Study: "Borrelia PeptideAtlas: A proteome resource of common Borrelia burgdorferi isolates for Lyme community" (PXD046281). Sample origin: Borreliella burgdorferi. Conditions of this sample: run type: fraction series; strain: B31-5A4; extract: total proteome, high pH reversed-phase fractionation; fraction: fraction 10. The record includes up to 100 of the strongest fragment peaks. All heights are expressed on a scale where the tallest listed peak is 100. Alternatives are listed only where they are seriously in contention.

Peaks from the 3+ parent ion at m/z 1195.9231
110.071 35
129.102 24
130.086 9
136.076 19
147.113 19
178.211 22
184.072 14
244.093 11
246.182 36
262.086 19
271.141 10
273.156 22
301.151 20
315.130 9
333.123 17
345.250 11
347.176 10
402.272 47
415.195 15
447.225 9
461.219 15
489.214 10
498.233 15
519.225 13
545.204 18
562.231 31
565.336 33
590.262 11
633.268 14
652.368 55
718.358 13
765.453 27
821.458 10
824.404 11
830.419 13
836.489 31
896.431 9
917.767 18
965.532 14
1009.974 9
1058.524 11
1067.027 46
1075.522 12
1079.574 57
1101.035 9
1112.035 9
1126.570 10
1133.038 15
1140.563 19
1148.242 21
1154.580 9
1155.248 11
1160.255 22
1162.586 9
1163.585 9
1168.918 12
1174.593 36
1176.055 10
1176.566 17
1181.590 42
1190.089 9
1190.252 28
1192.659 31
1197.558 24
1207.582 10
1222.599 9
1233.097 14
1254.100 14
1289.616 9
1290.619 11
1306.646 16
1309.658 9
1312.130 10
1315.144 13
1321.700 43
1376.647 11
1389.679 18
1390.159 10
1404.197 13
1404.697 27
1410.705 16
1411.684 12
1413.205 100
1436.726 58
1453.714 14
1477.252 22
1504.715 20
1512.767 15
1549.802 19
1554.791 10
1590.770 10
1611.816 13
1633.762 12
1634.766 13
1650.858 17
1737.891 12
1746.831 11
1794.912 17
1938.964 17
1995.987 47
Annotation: {"147.113": "y1 +K", "246.182": "y2 +V", "345.250": "y3 +V", "402.272": "y4 +G", "565.336": "y5 +Y", "652.368": "y6 +S", "765.453": "y7 +L", "836.489": "y8 +A", "965.532": "y9 +E", "1079.574": "y10 +N", "1192.659": "y11 +I", "1321.700": "y12 +E", "1436.726": "y13 +D", "1549.802": "y14 +I", "1650.858": "y15 +T", "1737.891": "y16 +S", "1794.912": "y17 +G", "1938.964": "y19 +GS", "1995.987": "y20 +G", "1067.027": "y21^2 +H", "1140.563": "y22^2 +F", "1190.089": "y23^2 +V", "1315.144": "y25^2 +SY", "1413.205": "y27^2 +PV", "1477.252": "y28^2 +K", "1512.767": "y29^2 +A", "1148.242": "y33^3", "1306.646": "b12", "1453.714": "b13 +F", "1590.770": "b14 +H", "824.404": "b15^2 +G", "896.431": "b17^2 +GS", "1075.522": "b21^2", "1133.038": "b22^2 +D", "1197.558": "b23^2 +E", "1254.100": "b24^2 +I", "129.102": "y1-18", "130.086": "y1-17", "1058.524": "y21-17^2", "1181.590": "y23-17^2", "1404.197": "y27-18^2", "1404.697": "y27-17^2", "1289.616": "b12-17", "718.358": "b13-18^2", "1009.974": "b20-18^2", "1174.593": "precursor-64^3", "1190.252": "precursor-17^3", "244.093": "internal-NE", "315.130": "internal-NEA", "347.176": "internal-M(+15.99)AK", "447.225": "internal-PVSY", "110.071": "imm(H)", "136.076": "imm(Y)", "1290.619": "b12-17+i"}
Likeliest peptide: (+42.01)-TGVN(+0.98)M(+15.99)AKPVSYVFHGGSGSTIDEINEALSYGVVK
Reliability: 99%
Other contenders: nothing close
Mods: acetylation on the N-terminus, deamidation on N4 and oxidation on M5
Error: +3.6 ppm
Neutral mass: 3584.747 Da
Order not fixed by the main ion series: G2-M5, P8-V9, S10-Y11, G16-S17